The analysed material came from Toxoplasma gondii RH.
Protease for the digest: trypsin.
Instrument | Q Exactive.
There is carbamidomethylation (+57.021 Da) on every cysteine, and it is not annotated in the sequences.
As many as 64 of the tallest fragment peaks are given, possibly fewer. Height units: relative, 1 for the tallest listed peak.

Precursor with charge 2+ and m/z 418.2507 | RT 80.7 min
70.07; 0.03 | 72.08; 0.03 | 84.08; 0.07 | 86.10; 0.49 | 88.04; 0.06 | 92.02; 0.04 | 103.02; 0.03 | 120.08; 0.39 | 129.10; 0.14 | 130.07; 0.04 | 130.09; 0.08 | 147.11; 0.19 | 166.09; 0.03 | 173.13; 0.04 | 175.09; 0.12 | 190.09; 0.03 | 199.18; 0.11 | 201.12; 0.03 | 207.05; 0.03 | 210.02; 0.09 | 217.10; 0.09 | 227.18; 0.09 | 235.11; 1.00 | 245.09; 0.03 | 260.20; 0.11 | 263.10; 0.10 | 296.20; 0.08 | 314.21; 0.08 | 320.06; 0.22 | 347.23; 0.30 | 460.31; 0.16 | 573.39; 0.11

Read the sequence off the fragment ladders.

Neutral mass 834.487 Da (precursor m/z 418.2507, 2+).

y series read C-terminus first; origin at water plus a proton (19.018):
y1 147.11: +128.09 = K
y2 260.20: +113.09 = L/I
y3 347.23: +87.03 = S
y4 460.31: +113.08 = L/I
y5 573.39: +113.08 = L/I
MH+ minus the last y ion: 262.10 = a gap, perhaps D + F

Reading, N- to C-terminus: [gap 262.10]LLSLK (unresolved stretches are given as masses). Any L could be I.

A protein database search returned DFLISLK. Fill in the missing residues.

DF weighs 262.095, for the gap of 262.10.
Its calculated mass is 834.485 Da, and the precursor gives 834.487.

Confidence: 98%
Annotation:
| m/z | ion |
|---|---|
| 84.08 | imm(K-NH3) |
| 86.10 | imm(L/I) |
| 88.04 | a1 |
| 120.08 | imm(F) |
| 129.10 | y1-H2O |
| 130.09 | y1-NH3 |
| 147.11 | y1 |
| 173.13 | IS-CO internal |
| 199.18 | LI-CO internal |
| 201.12 | IS internal |
| 227.18 | LI internal |
| 235.11 | a2 |
| 245.09 | b2-H2O |
| 260.20 | y2 |
| 263.10 | b2 |
| 296.20 | LIS-H2O internal |
| 314.21 | LIS internal |
| 347.23 | y3 |
| 460.31 | y4 |
| 573.39 | y5 |